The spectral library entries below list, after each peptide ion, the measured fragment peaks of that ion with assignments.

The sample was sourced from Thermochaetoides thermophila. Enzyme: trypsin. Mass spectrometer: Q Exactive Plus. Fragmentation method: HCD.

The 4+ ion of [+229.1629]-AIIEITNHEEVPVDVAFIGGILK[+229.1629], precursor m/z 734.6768
(120.080,25%) = immonium F
(171.112,1%) = int VA
(173.462,3%)
(173.472,4%)
(215.102,1%) = int VD
(228.134,2%) = int IGG
(230.170,5%) = intact tag
(233.164,3%) = int FI-CO
(248.180,1%)
(261.159,2%) = int FI
(312.154,19%) = int PVD
(313.222,1%)
(375.271,1%)
(376.274,28%) = y1
(383.228,1%)
(411.222,4%) = int VPVD
(482.259,5%) = int PVDVA
(488.355,2%)
(489.358,36%) = y2
(561.326,2%) = b8++
(571.823,1%)
(602.442,7%) = y3
(625.850,7%) = b9++
(629.328,2%) = int PVDVAF
(637.341,3%)
(649.384,2%)
(654.024,2%)
(656.416,3%) = b4
(659.464,20%) = y4
(676.373,2%)
(681.855,1%) = b10-NH3++
(686.390,3%)
(689.870,2%)
(690.371,33%) = b10++
(715.486,2%)
(716.485,60%) = y5
(722.707,2%)
(725.907,6%)
(730.901,2%) = b11-H2O++
(731.394,3%) = b11-NH3++
(739.405,4%)
(739.904,100%) = b11++
(769.500,2%) = b5
(788.429,4%) = b12++
(799.476,4%)
(812.470,2%)
(829.569,10%) = y6
(837.965,10%) = b13++
(877.495,1%)
(886.970,2%) = b14-NH3++
(891.485,2%)
(894.976,4%)
(895.478,80%) = b14++
(912.560,6%)
(931.012,2%)
(945.012,18%) = b15++
(972.024,2%) = b16-NH3++
(976.634,4%) = y7
(980.531,28%) = b16++
(984.594,2%) = b7
(1054.063,5%) = b17++
(1250.695,1%) = b9
(1379.731,3%) = b10
(1478.802,8%) = b11
Match confidence: 0.99

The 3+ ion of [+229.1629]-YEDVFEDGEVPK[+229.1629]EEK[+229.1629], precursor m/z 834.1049
(102.054,11%) = immonium E
(110.071,15%)
(120.080,13%) = immonium F
(136.075,34%) = immonium Y
(173.466,63%)
(175.118,21%)
(230.170,100%) = intact tag
(248.180,53%)
(376.274,53%) = y1
(393.232,13%) = b1
(473.325,37%)
(505.317,12%) = y2
(522.273,13%) = b2
(544.335,11%)
(544.837,83%) = y5++
(571.355,17%)
(594.372,27%) = y6++
(634.360,10%) = y3
(637.301,60%) = b3
(651.351,12%)
(687.404,72%) = y8++
(732.879,18%)
(734.442,19%)
(735.428,12%)
(736.368,29%) = b4
(744.920,12%) = y9++
(754.468,10%)
(768.400,12%)
(799.071,10%)
(802.433,11%)
(809.436,11%) = y10++
(828.098,22%) = precursor-H2O+++
(841.437,18%)
(859.703,11%)
(877.463,15%)
(882.969,15%) = y11++
(883.443,20%) = b5
(905.473,21%)
(905.727,16%)
(931.543,16%)
(932.503,25%) = y12++
(933.541,11%)
(933.985,13%) = b12++
(984.505,11%)
(998.503,16%) = b13++
(1012.477,13%) = b6
(1054.542,13%) = y14++
(1072.022,13%)
(1088.667,59%) = y5
(1127.504,56%) = b7
(1136.070,13%)
(1136.578,23%)
(1161.595,10%)
(1162.600,14%)
(1163.077,12%)
(1164.574,28%)
(1165.091,18%)
(1171.587,18%)
(1172.090,79%)
(1219.682,11%)
(1313.568,42%) = b9
(1412.643,28%) = b10
(1508.788,13%)
(1511.803,11%)
Match confidence: 0.99

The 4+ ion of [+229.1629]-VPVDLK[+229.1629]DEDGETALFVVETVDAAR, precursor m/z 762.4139
(120.080,29%) = immonium F
(136.075,12%)
(159.091,12%)
(173.466,17%)
(175.119,10%) = y1
(230.170,18%) = intact tag
(248.180,23%)
(314.134,7%)
(317.193,7%) = y3
(329.239,8%) = b1
(332.144,8%)
(376.274,33%)
(396.754,6%)
(432.272,11%)
(433.297,9%)
(473.325,7%)
(479.213,7%)
(488.816,6%)
(489.358,8%)
(504.333,6%)
(507.316,9%)
(517.324,9%)
(523.344,10%)
(531.288,6%) = y5
(550.249,11%)
(555.868,7%) = b6++
(566.859,13%)
(572.376,6%)
(615.893,12%)
(624.390,8%)
(632.330,12%) = y6
(670.409,7%)
(677.420,18%)
(729.441,10%)
(729.938,39%)
(735.416,10%) = b9++
(742.393,16%)
(748.023,6%)
(754.938,27%)
(756.076,10%)
(756.413,100%)
(771.455,6%)
(781.044,9%)
(811.478,10%)
(817.481,6%)
(824.723,6%)
(828.443,8%) = b11++
(852.403,8%)
(860.444,23%) = y8
(868.019,7%)
(868.518,16%)
(869.966,11%) = b12-H2O++
(876.419,12%)
(878.970,13%) = b12++
(903.538,6%)
(905.486,8%) = b13-H2O++
(914.489,35%) = b13++
(917.012,7%)
(959.514,12%) = y9
(971.031,36%) = b14++
(984.460,7%)
(1004.485,10%)
(1044.566,16%) = b15++
(1106.582,7%) = y10
Match confidence: 0.99

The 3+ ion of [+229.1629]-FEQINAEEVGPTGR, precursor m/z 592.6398
(155.081,3%) = int GP
(158.092,6%) = y1-NH3
(173.469,13%)
(175.118,8%) = y1
(186.087,4%) = int NA
(201.086,10%) = int AE
(213.086,4%)
(215.623,5%) = y4++
(228.133,8%) = int IN
(230.170,8%) = intact tag
(232.139,4%) = y2
(241.081,7%) = int EE-H2O
(248.180,7%)
(259.091,5%) = int EE
(317.672,5%)
(330.128,5%) = int AEE
(333.187,4%) = y3
(342.699,6%)
(351.703,6%)
(355.068,4%)
(374.214,5%)
(376.274,23%)
(377.236,7%) = b1
(394.711,4%)
(413.213,4%) = y4-NH3
(430.239,26%) = y4
(431.237,10%)
(459.230,4%)
(466.754,23%)
(470.235,8%) = y5-NH3
(487.261,85%) = y5
(489.358,18%)
(506.279,23%) = b2
(523.305,11%)
(531.314,3%)
(560.395,20%)
(565.269,4%)
(586.329,47%) = y6
(606.343,9%) = a3
(616.329,5%) = b3-H2O
(631.432,12%)
(633.333,5%)
(634.338,100%) = b3
(697.361,8%) = y7-H2O
(715.371,39%) = y7
(717.378,24%)
(719.429,7%) = a4
(732.480,7%)
(747.422,42%) = b4
(788.415,22%)
(808.396,3%)
(826.404,6%) = y8-H2O
(844.413,26%) = y8
(861.463,31%) = b5
(915.450,18%) = y9
(917.457,21%)
(932.501,15%) = b6
(1012.466,3%) = y10-NH3
(1029.492,12%) = y10
(1044.516,5%) = b7-NH3
(1046.503,8%)
(1061.543,11%) = b7
(1173.561,4%) = b8-NH3
(1190.585,12%) = b8
Match confidence: 0.99

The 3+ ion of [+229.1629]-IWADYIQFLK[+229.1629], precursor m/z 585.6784
(101.071,2%) = immonium Q
(120.080,14%) = immonium F
(136.075,31%) = immonium Y
(173.471,2%)
(230.128,2%) = int WA-CO
(230.170,8%) = intact tag
(231.112,3%)
(233.164,3%)
(242.149,4%) = int IQ
(245.183,2%) = y2++
(248.139,2%) = int QF-CO
(249.159,2%)
(258.123,1%) = int WA
(276.133,1%) = int QF
(315.258,2%) = a1
(343.253,8%) = b1
(373.741,10%)
(375.272,2%)
(376.274,52%) = y1
(389.217,1%) = int IQF
(488.356,2%)
(489.358,51%) = y2
(529.332,6%) = b2
(600.369,7%) = b3
(635.424,2%)
(636.427,57%) = y3
(643.412,1%)
(714.394,5%)
(715.396,100%) = b4
(746.474,4%) = y4-H2O
(747.459,18%) = y4-NH3
(763.484,1%)
(764.485,30%) = y4
(850.464,11%) = a5
(877.458,4%)
(877.568,2%) = y5
(878.459,93%) = b5
(963.548,3%) = a6
(991.543,23%) = b6
(1008.571,1%)
(1091.606,1%) = a7
(1119.601,9%) = b7
Match confidence: 0.99